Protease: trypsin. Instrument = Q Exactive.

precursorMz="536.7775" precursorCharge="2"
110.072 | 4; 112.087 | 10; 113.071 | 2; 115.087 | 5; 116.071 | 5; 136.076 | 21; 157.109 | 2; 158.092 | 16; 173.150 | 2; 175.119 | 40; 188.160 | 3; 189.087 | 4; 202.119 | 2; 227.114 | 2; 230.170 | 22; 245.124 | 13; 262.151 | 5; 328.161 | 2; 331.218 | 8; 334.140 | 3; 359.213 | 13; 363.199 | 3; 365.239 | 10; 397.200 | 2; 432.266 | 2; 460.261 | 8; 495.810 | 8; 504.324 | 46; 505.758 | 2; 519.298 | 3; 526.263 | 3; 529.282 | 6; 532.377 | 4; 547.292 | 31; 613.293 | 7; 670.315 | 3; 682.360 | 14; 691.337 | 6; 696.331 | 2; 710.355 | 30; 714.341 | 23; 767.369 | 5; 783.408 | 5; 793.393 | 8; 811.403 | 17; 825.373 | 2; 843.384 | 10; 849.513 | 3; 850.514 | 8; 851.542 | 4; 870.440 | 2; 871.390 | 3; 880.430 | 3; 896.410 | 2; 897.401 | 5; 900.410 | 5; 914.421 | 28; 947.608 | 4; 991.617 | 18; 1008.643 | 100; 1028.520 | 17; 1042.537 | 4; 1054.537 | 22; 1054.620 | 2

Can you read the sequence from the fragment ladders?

The precursor, m/z 536.7775 with charge state 2+, has neutral mass 1071.540 Da.

With water plus a proton (19.018) as the starting point, the y ladder from the C-terminus reads:
y1 175.119: +156.101 = R
y2 262.151: +87.032 = S
y3 363.199: +101.048 = T
y4 526.263: +163.064 = Y
y5 613.293: +87.030 = S
y6 714.341: +101.048 = T
From the final y ion to the whole peptide (MH+): 358.21 = E with the terminal +229.16

b series | from N-terminus | start H+ (1.007):
b1 359.213: +358.206 = E with the terminal +229.16
b2 460.261: +101.048 = T
b3 547.292: +87.031 = S
b4 710.355: +163.063 = Y
b5 811.403: +101.048 = T
Delta (MH+ - H2O - last b): 243.13 = a gap that could be R + S

The matched sequence, (tmt)-ETSYTSR, has a theoretical mass of 1071.540 Da.

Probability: 99%
Fragment ions: 175.12: y1+, 262.15: y2+, 363.20: y3+, 526.26: y4+, 613.29: y5+, 714.34: y6+, 359.21: b1+, 460.26: b2+, 547.29: b3+, 710.36: b4+, 811.40: b5+, 157.11: y1-H2O+, 158.09: y1-NH3+, 245.12: y2-NH3+, 696.33: y6-H2O+, 529.28: b3-H2O+, 793.39: b5-H2O+, 880.43: b6-H2O+, 331.22: a1+, 432.27: a2+, 519.30: a3+, 682.36: a4+, 783.41: a5+, 112.09: imm. R-NH3, 136.08: imm. Y, 230.17: tag ion